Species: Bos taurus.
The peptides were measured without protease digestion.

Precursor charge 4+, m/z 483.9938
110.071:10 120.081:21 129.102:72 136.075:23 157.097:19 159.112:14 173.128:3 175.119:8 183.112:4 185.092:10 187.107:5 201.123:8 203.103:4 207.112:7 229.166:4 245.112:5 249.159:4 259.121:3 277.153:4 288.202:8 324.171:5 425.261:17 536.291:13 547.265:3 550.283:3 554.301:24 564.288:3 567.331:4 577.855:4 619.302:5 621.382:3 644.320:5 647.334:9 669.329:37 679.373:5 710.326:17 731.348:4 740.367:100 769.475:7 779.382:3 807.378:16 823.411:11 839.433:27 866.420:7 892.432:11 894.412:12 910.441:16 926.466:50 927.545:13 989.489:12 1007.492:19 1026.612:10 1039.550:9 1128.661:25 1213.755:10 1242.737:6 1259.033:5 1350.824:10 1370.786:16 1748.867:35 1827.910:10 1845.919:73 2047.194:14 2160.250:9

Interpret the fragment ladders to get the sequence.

Precursor at m/z 483.9938 and 4+, hence neutral mass 1931.946 Da.

The y ions, taken from the C-terminus, build up from water plus a proton (19.018):
y1 175.119: +156.101 = R
y2 288.202: +113.083 = L/I
y3 425.261: +137.059 = H
y4 554.301: +129.040 = E
y5 669.329: +115.028 = D
y6 740.367: +71.038 = A
y7 839.433: +99.066 = V
y8 926.466: +87.033 = S
y9 1039.550: +113.084 = L/I
y 1748.867: +709.317 = a stretch that the mass alone does not identify
y 1845.919: +97.052 = P
From the last y ion to the whole peptide (MH+): 87.03 = S

b ladder from the N-terminus, baseline proton = 1.007:
b2 185.092: +184.085 = a gap that fits P + S (order open)
b 731.348: +546.256 = a stretch that the mass alone does not identify
b 894.412: +163.064 = Y
b 1007.492: +113.080 = L/I

Together the steps give SP[gap 546.256]YLSVADEHLR, with each open stretch written as its mass. I and L are not distinguished.

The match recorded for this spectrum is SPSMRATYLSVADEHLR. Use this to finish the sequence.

The gap of 546.256 is SMRAT, calculated 546.258.
Calculated mass 1931.952 Da; observed 1931.946 Da.

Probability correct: 99%
Labelled peaks: imm. H (110.071), imm. Y (136.075), a2 (157.097), int SV-CO (159.112), int LS-CO (173.128), y1 (175.119), int LS-H2O (183.112), b2 (185.092), int SV (187.107), int LS (201.123), int YL-CO (249.159), int YL (277.153), y2 (288.202), y3 (425.261), y4-H2O (536.291), y4 (554.301), int PSMRAT (644.320), y5 (669.329), b7 (731.348), y6 (740.367), y7 (839.433), y15-NH3^2+ (866.420), b8 (894.412), y8 (926.466), b9-H2O (989.489), b9 (1007.492), y9 (1039.550), y15 (1748.867), y16-H2O (1827.910), y16 (1845.919)